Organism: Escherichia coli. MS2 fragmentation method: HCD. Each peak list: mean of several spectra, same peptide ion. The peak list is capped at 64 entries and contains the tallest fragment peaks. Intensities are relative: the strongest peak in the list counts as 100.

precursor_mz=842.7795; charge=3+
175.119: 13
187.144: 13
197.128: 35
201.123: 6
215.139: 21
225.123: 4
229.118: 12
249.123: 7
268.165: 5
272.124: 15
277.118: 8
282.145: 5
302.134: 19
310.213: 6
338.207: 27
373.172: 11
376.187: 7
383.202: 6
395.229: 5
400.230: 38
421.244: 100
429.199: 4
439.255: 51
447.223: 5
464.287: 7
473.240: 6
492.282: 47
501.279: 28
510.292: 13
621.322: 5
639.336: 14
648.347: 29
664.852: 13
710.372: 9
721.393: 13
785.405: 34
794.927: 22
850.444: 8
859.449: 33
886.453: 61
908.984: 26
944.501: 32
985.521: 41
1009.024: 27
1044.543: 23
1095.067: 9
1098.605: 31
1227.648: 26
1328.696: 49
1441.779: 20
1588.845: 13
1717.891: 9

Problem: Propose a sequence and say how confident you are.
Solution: Q(pyro)ILTAEAVEFLTELVTHFTPQR, confident, 99%

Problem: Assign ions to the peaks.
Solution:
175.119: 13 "y1"
187.144: 13 "int(LT-CO)"
197.128: 35 "a2"
201.123: 6 "int(VT)"
215.139: 21 "int(LT)"
225.123: 4 "b2"
229.118: 12 "int(VE)"
249.123: 7 "int(FT)"
268.165: 5 "unassigned"
272.124: 15 "int(AEA)"
277.118: 8 "int(EF)"
282.145: 5 "unassigned"
302.134: 19 "int(TAE)"
310.213: 6 "a3"
338.207: 27 "b3"
373.172: 11 "int(TAEA)"
376.187: 7 "int(VEF)"
383.202: 6 "y3-NH3"
395.229: 5 "unassigned"
400.230: 38 "y3"
421.244: 100 "b4-H2O"
429.199: 4 "int(EAVE)"
439.255: 51 "b4"
447.223: 5 "int(AVEF)"
464.287: 7 "unassigned"
473.240: 6 "unassigned"
492.282: 47 "b5-H2O"
501.279: 28 "y4"
510.292: 13 "b5"
621.322: 5 "b6-H2O"
639.336: 14 "b6"
648.347: 29 "y5"
664.852: 13 "y11^2"
710.372: 9 "b7"
721.393: 13 "y12^2"
785.405: 34 "y6"
794.927: 22 "y13^2"
850.444: 8 "y14-H2O^2"
859.449: 33 "y14^2"
886.453: 61 "y7"
908.984: 26 "y15^2"
944.501: 32 "y16^2"
985.521: 41 "y8"
1009.024: 27 "y17^2"
1044.543: 23 "y18^2"
1095.067: 9 "y19^2"
1098.605: 31 "y9"
1227.648: 26 "y10"
1328.696: 49 "y11"
1441.779: 20 "y12"
1588.845: 13 "y13"
1717.891: 9 "y14"

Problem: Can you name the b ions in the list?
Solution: b2, b3, b4, b5, b6 and b7.

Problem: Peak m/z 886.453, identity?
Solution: m/z 886.453 is identified as y7, representing the last 7 residues (THFTPQR), charge 1+.

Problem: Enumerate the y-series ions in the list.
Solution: y1, y3, y4, y5, y6, y7, y8, y9, y10, y11, y12, y13, y14, y15, y16, y17, y18 and y19.